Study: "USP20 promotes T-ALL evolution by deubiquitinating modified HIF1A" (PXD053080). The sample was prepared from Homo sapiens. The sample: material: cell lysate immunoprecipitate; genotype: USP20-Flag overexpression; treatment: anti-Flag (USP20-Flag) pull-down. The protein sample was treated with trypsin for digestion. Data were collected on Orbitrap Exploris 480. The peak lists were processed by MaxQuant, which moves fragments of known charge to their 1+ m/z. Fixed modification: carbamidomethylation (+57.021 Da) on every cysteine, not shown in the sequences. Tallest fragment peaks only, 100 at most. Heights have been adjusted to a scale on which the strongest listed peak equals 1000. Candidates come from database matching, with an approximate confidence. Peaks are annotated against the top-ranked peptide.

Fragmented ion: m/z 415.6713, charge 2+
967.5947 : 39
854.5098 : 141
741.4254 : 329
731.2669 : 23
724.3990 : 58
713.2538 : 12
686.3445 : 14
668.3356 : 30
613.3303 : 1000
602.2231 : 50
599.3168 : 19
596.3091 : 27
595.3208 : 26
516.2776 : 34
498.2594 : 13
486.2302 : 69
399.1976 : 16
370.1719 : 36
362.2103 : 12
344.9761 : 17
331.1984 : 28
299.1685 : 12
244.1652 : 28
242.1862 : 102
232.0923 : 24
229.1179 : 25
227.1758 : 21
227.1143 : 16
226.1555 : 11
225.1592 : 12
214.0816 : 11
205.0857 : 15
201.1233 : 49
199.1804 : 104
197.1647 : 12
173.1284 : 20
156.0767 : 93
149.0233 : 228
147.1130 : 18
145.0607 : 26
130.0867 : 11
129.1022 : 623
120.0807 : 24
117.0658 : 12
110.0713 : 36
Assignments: 156.0767 is y1; 227.1143 is y2; 602.2231 is y5; 731.2669 is y6; 229.1179 is b2; 713.2538 is y6-18; 201.1233 is a2; 110.0713 is H immonium
Peptide matches: {"VEMEDAH": "low, 60%"}